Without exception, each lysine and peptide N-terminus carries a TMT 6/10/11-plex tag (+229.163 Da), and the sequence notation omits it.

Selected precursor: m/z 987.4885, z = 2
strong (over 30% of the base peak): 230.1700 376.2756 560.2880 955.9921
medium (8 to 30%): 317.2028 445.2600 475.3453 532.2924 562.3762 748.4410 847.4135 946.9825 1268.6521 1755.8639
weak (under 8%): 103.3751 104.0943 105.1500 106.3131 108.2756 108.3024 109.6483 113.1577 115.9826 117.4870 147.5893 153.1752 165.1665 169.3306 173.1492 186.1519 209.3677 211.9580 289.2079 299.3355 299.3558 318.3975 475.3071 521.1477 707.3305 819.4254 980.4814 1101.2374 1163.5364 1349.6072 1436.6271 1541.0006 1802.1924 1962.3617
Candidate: SQDM[Oxidation]GFWEGESVK - 0.99
Theoretical neutral mass: 1972.9606 Da
Share of listed intensity explained: 39%
Backbone bonds with an ion: 8 of 12
Protein: LIM domain and actin binding 1 (LIMA1, A0A8C0PHB9)
Residues: 727-739
Species: Canis lupus
Order not fixed by the main ion series: G5-E8, G9-E10
Fragment assignments: 376.2756 = y_1, 475.3453 = y_2, 562.3762 = y_3, 748.4410 = y_5, 317.2028 = b_1, 445.2600 = b_2, 560.2880 = b_3, 707.3305 = b_4, 847.4135 = b_6-CH4SO, 289.2079 = a_1, 230.1700 = whole tag

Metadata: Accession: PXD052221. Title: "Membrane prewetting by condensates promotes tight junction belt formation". Sample origin: Canis lupus familiaris. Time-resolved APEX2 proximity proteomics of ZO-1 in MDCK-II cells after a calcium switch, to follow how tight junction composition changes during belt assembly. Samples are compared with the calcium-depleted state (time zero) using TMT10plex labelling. Peptides were generated by digestion with trypsin. Measurements were performed with Orbitrap Fusion Lumos as the instrument.